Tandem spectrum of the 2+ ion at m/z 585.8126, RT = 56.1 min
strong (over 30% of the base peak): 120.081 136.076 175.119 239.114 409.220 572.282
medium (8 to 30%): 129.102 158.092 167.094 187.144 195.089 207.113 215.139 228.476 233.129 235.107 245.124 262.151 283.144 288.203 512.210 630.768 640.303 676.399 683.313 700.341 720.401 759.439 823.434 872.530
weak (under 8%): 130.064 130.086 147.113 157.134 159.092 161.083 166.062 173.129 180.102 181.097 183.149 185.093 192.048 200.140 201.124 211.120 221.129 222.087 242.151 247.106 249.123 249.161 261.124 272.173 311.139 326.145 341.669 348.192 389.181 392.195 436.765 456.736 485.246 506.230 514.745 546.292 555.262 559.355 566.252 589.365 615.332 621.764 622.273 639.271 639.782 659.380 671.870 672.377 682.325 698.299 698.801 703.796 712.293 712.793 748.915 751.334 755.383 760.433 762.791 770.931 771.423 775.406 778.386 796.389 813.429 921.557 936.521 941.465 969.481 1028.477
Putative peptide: SFIM(+15.99)SSTLIR (very strong)
Elemental formula: C51H87N13O16S; Theoretical neutral mass: 1169.6114 Da; Explained intensity: 21%; Backbone bonds with an ion: 6 of 9; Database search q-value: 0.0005; Measured neutral mass: 1169.611 Da
Ions assigned:
120.081 → imm. F
158.092 → y1-NH3
175.119 → y1
207.113 → a2
235.107 → b2
288.203 → y2
348.192 → b3
589.365 → y5
676.399 → y6
759.439 → y7-CH4SO
823.434 → y7
936.521 → y8

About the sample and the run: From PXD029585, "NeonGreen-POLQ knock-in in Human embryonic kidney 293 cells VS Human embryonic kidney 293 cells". Species sampled: Homo sapiens. Protease for the digest: trypsin. Instrument used: Orbitrap Exploris 480. Fragmentation used: HCD.